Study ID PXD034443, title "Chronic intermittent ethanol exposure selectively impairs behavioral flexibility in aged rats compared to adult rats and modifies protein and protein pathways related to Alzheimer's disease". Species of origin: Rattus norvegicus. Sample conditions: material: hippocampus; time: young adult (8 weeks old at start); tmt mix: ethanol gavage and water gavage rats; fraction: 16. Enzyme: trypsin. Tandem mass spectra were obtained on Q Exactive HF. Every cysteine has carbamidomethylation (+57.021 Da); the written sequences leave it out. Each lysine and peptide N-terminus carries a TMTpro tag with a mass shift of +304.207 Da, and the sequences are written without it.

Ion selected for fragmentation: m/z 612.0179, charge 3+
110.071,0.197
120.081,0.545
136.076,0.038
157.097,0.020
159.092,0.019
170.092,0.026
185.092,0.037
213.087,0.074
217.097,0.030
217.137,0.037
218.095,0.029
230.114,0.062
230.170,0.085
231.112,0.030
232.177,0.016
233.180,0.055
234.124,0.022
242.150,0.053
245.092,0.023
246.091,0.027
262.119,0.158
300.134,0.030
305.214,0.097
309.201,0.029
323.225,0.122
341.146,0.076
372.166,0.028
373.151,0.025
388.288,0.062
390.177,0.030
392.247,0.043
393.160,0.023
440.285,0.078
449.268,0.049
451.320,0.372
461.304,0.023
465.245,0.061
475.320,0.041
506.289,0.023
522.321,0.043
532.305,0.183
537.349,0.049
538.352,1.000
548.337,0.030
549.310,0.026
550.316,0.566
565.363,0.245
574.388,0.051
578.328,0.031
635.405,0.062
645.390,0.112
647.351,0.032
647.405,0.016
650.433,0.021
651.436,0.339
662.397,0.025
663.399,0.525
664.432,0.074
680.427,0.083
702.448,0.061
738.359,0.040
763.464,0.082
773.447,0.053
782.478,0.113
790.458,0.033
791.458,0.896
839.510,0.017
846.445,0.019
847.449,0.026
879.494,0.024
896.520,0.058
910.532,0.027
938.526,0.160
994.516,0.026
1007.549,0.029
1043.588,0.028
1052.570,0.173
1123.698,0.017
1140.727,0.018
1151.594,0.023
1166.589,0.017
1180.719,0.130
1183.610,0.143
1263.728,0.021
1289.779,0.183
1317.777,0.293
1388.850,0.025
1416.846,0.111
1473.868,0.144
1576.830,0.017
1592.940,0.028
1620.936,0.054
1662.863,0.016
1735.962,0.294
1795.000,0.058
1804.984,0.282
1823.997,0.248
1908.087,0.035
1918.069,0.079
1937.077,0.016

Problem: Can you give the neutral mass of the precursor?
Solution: It is 1833.032 Da, since (m/z − 1.00728) × 3 gives that value.

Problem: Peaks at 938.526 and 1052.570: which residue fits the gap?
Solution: The interval measures 114.044 and matches asparagine (N), residue mass 114.043.

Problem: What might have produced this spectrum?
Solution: SGTLQFNMISK, very strong, 99%

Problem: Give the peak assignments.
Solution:
- 120.081: immonium F
- 218.095: int NM-CO
- 234.124: int FN-CO
- 242.150: int LQ
- 246.091: int NM
- 262.119: int FN
- 305.214: whole tag
- 390.177: int QFN
- 392.247: b1
- 393.160: int FNM
- 449.268: b2
- 451.320: y1
- 522.321: a3
- 532.305: b3-H2O
- 538.352: y2
- 550.316: b3
- 635.405: a4
- 645.390: b4-H2O
- 651.436: y3
- 663.399: b4
- 763.464: a5
- 773.447: b5-H2O
- 782.478: y4
- 791.458: b5
- 879.494: y5-NH3
- 896.520: y5
- 910.532: a6
- 938.526: b6
- 1043.588: y6
- 1052.570: b7
- 1166.589: b8-NH3
- 1183.610: b8